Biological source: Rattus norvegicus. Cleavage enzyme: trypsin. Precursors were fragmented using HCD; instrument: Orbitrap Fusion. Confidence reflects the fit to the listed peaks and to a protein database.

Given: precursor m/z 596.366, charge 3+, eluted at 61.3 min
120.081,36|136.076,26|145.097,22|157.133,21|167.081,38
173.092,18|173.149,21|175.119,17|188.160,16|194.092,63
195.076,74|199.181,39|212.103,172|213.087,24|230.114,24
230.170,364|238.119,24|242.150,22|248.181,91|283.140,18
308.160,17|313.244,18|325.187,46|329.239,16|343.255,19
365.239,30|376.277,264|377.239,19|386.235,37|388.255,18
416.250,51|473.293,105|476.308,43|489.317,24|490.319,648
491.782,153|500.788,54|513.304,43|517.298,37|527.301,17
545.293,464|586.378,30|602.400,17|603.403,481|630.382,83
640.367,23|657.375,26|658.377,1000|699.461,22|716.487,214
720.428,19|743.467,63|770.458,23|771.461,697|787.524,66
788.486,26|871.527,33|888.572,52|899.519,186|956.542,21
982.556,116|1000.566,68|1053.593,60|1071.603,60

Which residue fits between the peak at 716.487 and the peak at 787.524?
The step is 71.037; alanine (A) has residue mass 71.037 and matches it.

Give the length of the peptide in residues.
The peptide is 11 residues long.

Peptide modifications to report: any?
Yes. Mods: a TMT 6/10/11-plex tag on the N-terminus and a TMT 6/10/11-plex tag on K11.

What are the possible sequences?
* [+229.1629]-WELIQTALLNK[+229.1629]	99%

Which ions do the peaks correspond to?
[(658.38, "b3"), (771.46, "b4"), (490.32, "y2"), (603.40, "y3"), (545.29, "b2"), (230.17, "intact tag"), (376.28, "y1"), (716.49, "y4"), (899.52, "b5"), (212.10, "int. QT-H2O"), (982.56, "b6-H2O"), (473.29, "y2-NH3"), (630.38, "a3"), (1000.57, "b6"), (787.52, "y5"), (743.47, "a4"), (1071.60, "b7"), (1053.59, "b7-H2O"), (888.57, "y6"), (416.25, "b1"), (517.30, "a2"), (871.53, "a5"), (586.38, "y3-NH3"), (230.11, "int. QT"), (640.37, "b3-H2O"), (242.15, "int. IQ"), (145.10, "int. TA-CO"), (699.46, "y4-NH3"), (388.26, "a1"), (173.09, "int. TA")]

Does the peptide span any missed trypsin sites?
No missed sites.